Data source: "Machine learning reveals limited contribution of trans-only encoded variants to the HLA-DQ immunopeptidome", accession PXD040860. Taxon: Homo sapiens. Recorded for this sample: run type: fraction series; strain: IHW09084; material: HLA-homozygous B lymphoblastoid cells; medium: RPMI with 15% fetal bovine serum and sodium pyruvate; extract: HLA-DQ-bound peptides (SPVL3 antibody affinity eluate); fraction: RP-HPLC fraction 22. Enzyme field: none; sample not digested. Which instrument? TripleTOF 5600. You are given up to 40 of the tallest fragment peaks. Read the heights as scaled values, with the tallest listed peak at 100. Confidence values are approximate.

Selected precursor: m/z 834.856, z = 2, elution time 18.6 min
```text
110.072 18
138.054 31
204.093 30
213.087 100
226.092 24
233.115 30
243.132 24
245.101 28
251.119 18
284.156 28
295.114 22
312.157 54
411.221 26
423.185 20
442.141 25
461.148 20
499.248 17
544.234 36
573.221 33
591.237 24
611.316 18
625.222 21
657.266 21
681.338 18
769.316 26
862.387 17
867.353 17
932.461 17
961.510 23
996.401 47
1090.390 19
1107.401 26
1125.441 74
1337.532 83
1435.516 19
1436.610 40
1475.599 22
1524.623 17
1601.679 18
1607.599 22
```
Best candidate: IENSM[Oxidation]FEEEPDVVD, 99%
PTMs: oxidation on M5 | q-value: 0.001 | From protein: Leucyl-cystinyl aminopeptidase (LNPEP, Q9UIQ6) | Taxon: Homo sapiens | Neutral mass: 1667.697 Da | Order not shown by the fragments: I1-E2, N3-M5, F6-E7, P10-D11, V13-D14
Peak assignments:
233.115,y2+
243.132,b2+
591.237,b5+
867.353,b7+
996.401,b8+
1125.441,b9+
1337.532,b11+
1436.610,b12+
312.157,int PDV